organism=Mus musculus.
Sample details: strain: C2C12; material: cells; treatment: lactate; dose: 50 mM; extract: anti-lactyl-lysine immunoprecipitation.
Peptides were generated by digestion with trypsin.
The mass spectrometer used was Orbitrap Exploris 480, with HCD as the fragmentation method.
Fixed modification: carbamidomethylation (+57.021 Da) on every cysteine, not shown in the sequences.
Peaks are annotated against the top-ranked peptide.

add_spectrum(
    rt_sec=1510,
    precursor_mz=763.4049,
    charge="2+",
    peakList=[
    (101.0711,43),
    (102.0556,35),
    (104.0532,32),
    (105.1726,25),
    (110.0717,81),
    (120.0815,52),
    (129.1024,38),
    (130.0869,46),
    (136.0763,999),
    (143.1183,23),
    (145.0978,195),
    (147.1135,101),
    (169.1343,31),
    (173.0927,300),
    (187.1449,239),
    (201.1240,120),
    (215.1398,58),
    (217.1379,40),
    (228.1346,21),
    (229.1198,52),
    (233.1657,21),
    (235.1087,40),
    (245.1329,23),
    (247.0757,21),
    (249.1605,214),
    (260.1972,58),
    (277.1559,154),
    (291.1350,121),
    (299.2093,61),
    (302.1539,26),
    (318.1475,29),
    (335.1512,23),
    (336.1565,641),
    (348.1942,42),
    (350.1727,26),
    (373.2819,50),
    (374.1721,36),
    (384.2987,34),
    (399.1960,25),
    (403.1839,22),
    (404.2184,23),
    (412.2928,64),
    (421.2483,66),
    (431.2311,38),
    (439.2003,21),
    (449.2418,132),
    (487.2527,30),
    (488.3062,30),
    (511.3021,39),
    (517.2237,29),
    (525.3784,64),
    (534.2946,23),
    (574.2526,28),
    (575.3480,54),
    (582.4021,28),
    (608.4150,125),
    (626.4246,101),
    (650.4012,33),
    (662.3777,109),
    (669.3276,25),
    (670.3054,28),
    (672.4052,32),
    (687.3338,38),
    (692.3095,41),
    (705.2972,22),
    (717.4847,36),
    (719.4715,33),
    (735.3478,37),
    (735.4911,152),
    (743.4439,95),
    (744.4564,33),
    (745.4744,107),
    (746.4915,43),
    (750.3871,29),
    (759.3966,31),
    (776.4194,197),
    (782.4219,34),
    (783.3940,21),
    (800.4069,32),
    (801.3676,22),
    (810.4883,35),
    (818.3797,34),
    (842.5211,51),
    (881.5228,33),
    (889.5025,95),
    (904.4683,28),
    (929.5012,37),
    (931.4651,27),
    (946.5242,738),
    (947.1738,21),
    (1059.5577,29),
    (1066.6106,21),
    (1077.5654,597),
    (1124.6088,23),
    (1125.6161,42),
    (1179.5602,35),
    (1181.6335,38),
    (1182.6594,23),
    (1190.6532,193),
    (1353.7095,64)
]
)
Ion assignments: 104.0532 immonium M; 129.1024 y1-H2O+; 130.0869 y1-NH3+; 136.0763 immonium Y; 145.0978 a2+; 147.1135 y1+; 173.0927 b2+; 217.1379 LM-CO internal; 228.1346 LN internal; 235.1087 AY internal; 245.1329 LM internal; 249.1605 YL-CO internal; 260.1972 y2+; 277.1559 YL internal; 302.1539 LMG internal; 318.1475 b3-H2O+; 336.1565 b3+; 348.1942 AYL internal; 373.2819 y3+; 403.1839 SSDL internal; 421.2483 a4+; 431.2311 b4-H2O+; 449.2418 b4+; 488.3062 y4+; 575.3480 y5+; 662.3777 y6+; 750.3871 b7+; 759.3966 y7-NH3+; 776.4194 y7+; 889.5025 y8+; 929.5012 y9-NH3+; 946.5242 y9+; 1059.5577 y10-H2O+; 1077.5654 y10+; 1190.6532 y11+; 1353.7095 y12+
Candidate sequences:
1. TAYLMGLNSSDLLK | almost certain, 99%
Formula: C67H112N16O22S
Calculated mass: 1524.7858 Da
Organism: Mus musculus
Probable co-eluting peptide: VEDMAELTCLNEASVLHNLK (3+, m/z 762.71): 229.1198 b2+; 511.3021 y4+; 810.4883 y7+; 881.5228 y8+; 1124.6088 y10+